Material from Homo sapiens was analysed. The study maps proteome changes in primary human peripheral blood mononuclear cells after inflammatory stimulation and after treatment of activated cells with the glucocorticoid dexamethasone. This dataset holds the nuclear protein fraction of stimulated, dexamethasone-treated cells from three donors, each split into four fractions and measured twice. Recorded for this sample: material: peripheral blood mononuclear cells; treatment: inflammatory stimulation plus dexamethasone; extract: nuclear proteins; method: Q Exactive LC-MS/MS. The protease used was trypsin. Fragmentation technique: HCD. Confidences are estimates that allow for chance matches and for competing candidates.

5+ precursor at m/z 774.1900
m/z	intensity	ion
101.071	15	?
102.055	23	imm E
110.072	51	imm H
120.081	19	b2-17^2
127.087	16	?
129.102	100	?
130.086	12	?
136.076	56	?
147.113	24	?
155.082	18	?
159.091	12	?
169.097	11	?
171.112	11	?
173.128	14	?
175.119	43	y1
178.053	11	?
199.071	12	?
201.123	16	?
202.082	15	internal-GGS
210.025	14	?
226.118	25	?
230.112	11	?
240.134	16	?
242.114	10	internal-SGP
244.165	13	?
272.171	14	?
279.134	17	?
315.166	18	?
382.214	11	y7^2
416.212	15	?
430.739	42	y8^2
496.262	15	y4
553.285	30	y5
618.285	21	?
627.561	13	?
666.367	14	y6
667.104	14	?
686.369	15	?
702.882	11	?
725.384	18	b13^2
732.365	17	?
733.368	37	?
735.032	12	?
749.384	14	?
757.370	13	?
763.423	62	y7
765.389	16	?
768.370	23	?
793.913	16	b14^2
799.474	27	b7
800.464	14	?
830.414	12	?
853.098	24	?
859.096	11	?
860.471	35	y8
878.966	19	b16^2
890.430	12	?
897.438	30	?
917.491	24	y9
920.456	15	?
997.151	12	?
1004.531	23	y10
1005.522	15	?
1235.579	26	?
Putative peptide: VRESLTLPSHSLEHLGPPHGGGGGGGSNSSSGPPLGPSHR with an M+1 precursor [highly likely]
Modifications: none | Theoretical neutral mass: 3864.9004 Da | Matched intensity: 37% | Backbone bonds with an ion: 12 of 39 | Species: Homo sapiens | Measured neutral mass: 3865.914 Da (M+1 peak)